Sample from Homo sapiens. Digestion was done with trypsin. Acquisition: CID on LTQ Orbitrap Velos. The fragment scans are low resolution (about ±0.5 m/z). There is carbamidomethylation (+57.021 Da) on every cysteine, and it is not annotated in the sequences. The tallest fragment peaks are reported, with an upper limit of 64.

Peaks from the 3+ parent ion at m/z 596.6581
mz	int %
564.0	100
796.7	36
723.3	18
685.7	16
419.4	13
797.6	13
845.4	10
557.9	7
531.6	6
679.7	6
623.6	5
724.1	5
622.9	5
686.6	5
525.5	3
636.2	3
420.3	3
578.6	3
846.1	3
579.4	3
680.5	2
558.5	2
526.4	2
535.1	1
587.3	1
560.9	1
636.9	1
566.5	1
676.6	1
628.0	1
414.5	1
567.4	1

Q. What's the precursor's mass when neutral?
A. The expression (m/z − 1.00728) × 3 evaluates to 1786.952 Da.

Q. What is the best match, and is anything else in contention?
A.
- VPFSLLR(me)GPSWDPFR: 0.99

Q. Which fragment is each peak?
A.
564.0,y14^3+
796.7,y13^2+
723.3,y12^2+
685.7,b12^2+
419.4,y3
845.4,y14^2+
679.7,y11^2+
622.9,y10^2+
420.3,y3 M+1

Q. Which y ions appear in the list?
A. y3, y10, y11, y12, y13 and y14.